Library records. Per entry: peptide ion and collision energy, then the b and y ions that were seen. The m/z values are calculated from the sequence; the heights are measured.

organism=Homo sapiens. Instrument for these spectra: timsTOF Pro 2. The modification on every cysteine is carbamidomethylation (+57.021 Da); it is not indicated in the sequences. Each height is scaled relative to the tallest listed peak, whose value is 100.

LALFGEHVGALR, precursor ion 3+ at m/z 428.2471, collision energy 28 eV
326.698 | 61 y6^2+
359.240 | 41 y3
391.219 | 42 y7^2+
416.262 | 68 y4
419.730 | 75 y8^2+
493.264 | 100 y9^2+
515.330 | 40 y5
549.806 | 65 y10^2+
585.325 | 56 y11^2+
631.345 | 60 b6
652.389 | 54 y6
768.404 | 34 b7
781.432 | 91 y7
838.453 | 88 y8
985.521 | 69 y9
995.531 | 22 b10
1098.605 | 54 y10

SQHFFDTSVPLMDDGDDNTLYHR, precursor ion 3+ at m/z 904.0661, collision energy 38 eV
353.157 | 51 b3
500.225 | 74 b4
517.239 | 81 y8^2+
545.749 | 92 y9^2+
630.306 | 91 b11^2+
647.294 | 31 b5
726.296 | 66 y12^2+
762.321 | 43 b6
831.365 | 64 y14^2+
839.364 | 8 b15^2+
863.368 | 47 b7
950.400 | 38 b8
1033.470 | 45 y8
1090.491 | 46 y9
1105.987 | 69 y19^2+
1205.518 | 48 y10
1248.050 | 78 y21^2+
1268.540 | 45 b22^2+
1320.545 | 100 y11
1564.670 | 40 y13

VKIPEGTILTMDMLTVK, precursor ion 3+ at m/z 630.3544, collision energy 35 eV
228.171 | 8 b2
341.255 | 20 b3
347.229 | 14 y3
419.214 | 28 y7^2+
438.307 | 19 b4
460.313 | 28 y4
476.297 | 7 b9^2+
526.280 | 38 y9^2+
567.350 | 26 b5
591.353 | 25 y5
592.341 | 3 b11^2+
624.372 | 25 b6
706.380 | 100 y6
725.419 | 39 b7
774.904 | 24 y14^2+
837.421 | 28 y7
838.503 | 56 b8
895.494 | 13 y16^2+
938.469 | 91 y8
951.587 | 14 b9
1051.553 | 40 y9
1052.635 | 14 b10
1164.637 | 18 y10